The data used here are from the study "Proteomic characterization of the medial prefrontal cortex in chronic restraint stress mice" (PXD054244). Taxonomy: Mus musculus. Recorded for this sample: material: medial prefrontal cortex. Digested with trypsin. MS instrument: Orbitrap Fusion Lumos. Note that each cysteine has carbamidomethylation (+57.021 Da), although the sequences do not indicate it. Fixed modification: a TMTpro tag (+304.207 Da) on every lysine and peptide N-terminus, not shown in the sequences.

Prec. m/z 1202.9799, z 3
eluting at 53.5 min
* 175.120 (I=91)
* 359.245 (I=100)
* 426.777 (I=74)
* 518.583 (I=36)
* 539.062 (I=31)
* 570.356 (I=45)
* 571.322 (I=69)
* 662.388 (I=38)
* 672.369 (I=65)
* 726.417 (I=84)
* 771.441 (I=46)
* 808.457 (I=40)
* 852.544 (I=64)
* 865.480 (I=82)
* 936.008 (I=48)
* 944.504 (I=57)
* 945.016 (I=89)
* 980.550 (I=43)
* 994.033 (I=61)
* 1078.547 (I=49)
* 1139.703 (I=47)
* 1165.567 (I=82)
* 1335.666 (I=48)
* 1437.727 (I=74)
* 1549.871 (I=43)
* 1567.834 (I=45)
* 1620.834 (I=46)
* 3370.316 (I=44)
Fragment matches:
y1: 175.120
y3: 359.245
b2 2+: 426.777
b5 2+: 570.356
y5: 571.322
b7 2+: 662.388
y6: 672.369
b8 2+: 726.417
y7: 771.441
b2: 852.544
b10 2+: 865.480
b12 2+: 944.504
b13 2+: 994.033
y9: 1078.547
b5: 1139.703
y10: 1165.567
y12: 1335.666
y15: 1620.834
First choice: KDLSSPSQYDTGVALTGLSCFVTPDLAR (high, 99%)
Modified residues: only the fixed ones; Molecular formula: C146[13C]14H258N36[15N]4O51S; Monoisotopic mass: 3605.8896 Da; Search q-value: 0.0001; Observed mass: 3605.918 Da